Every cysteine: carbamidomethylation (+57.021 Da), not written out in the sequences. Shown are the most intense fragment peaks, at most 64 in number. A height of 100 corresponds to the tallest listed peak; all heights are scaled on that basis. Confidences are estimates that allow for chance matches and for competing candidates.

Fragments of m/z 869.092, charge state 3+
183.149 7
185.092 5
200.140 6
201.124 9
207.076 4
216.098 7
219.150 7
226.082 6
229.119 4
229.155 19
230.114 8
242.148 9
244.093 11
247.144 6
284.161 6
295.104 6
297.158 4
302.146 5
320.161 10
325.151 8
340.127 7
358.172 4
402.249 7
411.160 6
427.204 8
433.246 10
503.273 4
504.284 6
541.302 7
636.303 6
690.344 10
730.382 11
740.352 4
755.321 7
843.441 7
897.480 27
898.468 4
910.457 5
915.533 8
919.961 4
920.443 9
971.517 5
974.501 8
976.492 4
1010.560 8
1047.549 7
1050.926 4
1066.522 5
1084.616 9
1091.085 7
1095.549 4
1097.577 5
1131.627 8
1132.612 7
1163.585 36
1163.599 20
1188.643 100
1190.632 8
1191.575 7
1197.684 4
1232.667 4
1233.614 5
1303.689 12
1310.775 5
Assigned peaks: [(503.273, "y4"), (1163.599, "y10"), (976.492, "y17^2"), (226.082, "b2"), (325.151, "b3"), (636.303, "b6-H2O"), (297.158, "a3")]
Candidates, best first:
1. (pyro)-QNVESLLSSIDICPPHITDAAWR [fairly confident, 90%]
Mods: cyclisation to pyroglutamate on the N-terminus; Molecular formula: C114H177N31O37S; Calculated monoisotopic mass: 2604.2642 Da; Cleavages seen: 5 of 22; Species: Danio rerio; Precursor neutral mass: 2604.254 Da; Stretches of unproven order: Q1-N2, E4-L6, L7-C13, P14-D19, A20-R23

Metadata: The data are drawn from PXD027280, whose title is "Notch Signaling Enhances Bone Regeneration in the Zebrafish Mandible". The biological source of the sample is Danio rerio. Homogenized mandible tissue protein (200 µg) digested by FASP with LysC and trypsin, C18 desalted; nanoUPLC 180 min reversed-phase gradient on Q Exactive HF, positive ESI, Top15 data-dependent HCD. Sample conditions: material: regenerating mandible tissue. Proteolysis was carried out with trypsin. Which instrument? Q Exactive HF. Fragment peaks have been charge-reduced to 1+ wherever their charge could be determined.